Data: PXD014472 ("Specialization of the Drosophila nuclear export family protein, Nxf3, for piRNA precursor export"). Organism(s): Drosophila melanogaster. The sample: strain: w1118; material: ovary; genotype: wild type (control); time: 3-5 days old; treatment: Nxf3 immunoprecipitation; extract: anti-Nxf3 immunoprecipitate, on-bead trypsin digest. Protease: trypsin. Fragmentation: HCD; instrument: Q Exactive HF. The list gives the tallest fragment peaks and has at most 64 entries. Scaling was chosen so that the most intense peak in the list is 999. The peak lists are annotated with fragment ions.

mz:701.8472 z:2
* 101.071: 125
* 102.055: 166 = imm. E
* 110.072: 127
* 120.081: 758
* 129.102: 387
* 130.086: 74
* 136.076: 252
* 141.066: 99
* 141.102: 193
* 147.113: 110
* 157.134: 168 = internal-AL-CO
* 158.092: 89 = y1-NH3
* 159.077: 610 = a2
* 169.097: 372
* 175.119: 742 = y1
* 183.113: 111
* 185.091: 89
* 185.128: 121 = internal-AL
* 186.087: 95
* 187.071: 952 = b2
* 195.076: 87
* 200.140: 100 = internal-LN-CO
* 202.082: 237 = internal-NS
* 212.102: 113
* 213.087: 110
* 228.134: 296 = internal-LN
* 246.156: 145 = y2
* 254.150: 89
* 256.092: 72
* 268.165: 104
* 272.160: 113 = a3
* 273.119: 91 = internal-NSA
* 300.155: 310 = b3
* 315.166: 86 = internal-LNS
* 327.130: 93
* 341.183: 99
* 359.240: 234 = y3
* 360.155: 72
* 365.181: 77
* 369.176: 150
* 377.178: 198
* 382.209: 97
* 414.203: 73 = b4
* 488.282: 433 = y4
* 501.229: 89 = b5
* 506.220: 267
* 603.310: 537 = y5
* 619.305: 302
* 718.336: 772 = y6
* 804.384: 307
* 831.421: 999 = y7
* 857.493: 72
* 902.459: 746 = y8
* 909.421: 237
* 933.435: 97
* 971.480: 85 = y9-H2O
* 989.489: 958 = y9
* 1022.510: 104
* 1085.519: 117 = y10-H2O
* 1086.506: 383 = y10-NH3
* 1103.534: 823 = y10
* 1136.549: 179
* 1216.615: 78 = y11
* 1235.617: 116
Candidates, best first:
* DALNSALDDELAR	near certain, 99%
Modifications: none | Calculated monoisotopic mass: 1401.6736 Da | Precursor error: +4.5 ppm | Cleavages seen: 11 of 12 | Organism: Drosophila melanogaster | Observed mass: 1401.680 Da | Residues whose order the peaks leave open: D1-A2